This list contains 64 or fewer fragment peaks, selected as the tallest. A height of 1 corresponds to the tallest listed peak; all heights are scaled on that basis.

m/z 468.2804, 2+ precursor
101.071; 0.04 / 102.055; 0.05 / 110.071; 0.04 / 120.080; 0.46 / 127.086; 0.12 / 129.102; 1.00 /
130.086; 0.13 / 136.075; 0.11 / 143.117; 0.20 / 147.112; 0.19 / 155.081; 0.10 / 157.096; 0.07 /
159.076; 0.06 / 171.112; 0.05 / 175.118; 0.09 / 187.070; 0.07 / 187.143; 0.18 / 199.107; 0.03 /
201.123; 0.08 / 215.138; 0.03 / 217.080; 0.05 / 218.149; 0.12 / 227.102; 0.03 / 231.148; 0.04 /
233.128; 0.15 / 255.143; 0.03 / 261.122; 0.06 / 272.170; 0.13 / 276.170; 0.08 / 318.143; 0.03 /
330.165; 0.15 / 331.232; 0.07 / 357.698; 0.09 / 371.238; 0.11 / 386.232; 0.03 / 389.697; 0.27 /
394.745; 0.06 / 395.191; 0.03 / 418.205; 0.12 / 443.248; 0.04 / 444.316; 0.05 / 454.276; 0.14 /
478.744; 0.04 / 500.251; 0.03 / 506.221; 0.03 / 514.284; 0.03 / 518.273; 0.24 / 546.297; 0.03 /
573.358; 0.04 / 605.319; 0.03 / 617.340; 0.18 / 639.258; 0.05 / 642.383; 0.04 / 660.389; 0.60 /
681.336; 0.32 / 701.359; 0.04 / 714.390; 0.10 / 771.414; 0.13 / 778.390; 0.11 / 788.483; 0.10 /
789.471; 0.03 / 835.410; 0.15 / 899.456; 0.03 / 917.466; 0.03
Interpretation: FKSELLAK, very high
Modified residues: none
Monoisotopic mass: 934.5488 Da
Error: -2.7 ppm
Explained intensity: 45%
Bond coverage: 7 of 7
Stretches of unproven order: none
What each peak is:
101.071; 0.04 n/a / 102.055; 0.05 E immonium / 110.071; 0.04 n/a / 120.080; 0.46 F immonium / 127.086; 0.12 n/a / 129.102; 1.00 y1-H2O /
130.086; 0.13 y1-NH3 / 136.075; 0.11 n/a / 143.117; 0.20 n/a / 147.112; 0.19 y1 / 155.081; 0.10 n/a / 157.096; 0.07 n/a /
159.076; 0.06 n/a / 171.112; 0.05 n/a / 175.118; 0.09 n/a / 187.070; 0.07 n/a / 187.143; 0.18 n/a / 199.107; 0.03 n/a /
201.123; 0.08 y2-NH3 / 215.138; 0.03 n/a / 217.080; 0.05 n/a / 218.149; 0.12 y2 / 227.102; 0.03 n/a / 231.148; 0.04 n/a /
233.128; 0.15 n/a / 255.143; 0.03 n/a / 261.122; 0.06 n/a / 272.170; 0.13 n/a / 276.170; 0.08 b2 / 318.143; 0.03 n/a /
330.165; 0.15 int(SEL) / 331.232; 0.07 y3 / 357.698; 0.09 n/a / 371.238; 0.11 n/a / 386.232; 0.03 y7-NH3++ / 389.697; 0.27 n/a /
394.745; 0.06 y7++ / 395.191; 0.03 n/a / 418.205; 0.12 n/a / 443.248; 0.04 int(SELL) / 444.316; 0.05 y4 / 454.276; 0.14 n/a /
478.744; 0.04 n/a / 500.251; 0.03 n/a / 506.221; 0.03 n/a / 514.284; 0.03 n/a / 518.273; 0.24 n/a / 546.297; 0.03 n/a /
573.358; 0.04 y5 / 605.319; 0.03 n/a / 617.340; 0.18 n/a / 639.258; 0.05 n/a / 642.383; 0.04 y6-H2O / 660.389; 0.60 y6 /
681.336; 0.32 n/a / 701.359; 0.04 n/a / 714.390; 0.10 n/a / 771.414; 0.13 n/a / 778.390; 0.11 n/a / 788.483; 0.10 y7 /
789.471; 0.03 n/a / 835.410; 0.15 n/a / 899.456; 0.03 n/a / 917.466; 0.03 n/a

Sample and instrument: The material is from Vibrio cholerae O1 biovar El Tor str. N16961. Sample conditions: material: cell lysate immunoprecipitate; genotype: wild type with SPA-tagged vcdP over-expression plasmid; treatment: anti-FLAG pull-down; medium: LB; time: mid-log phase. Proteins were proteolysed with trypsin. MS/MS on Q Exactive Plus, fragmentation by HCD.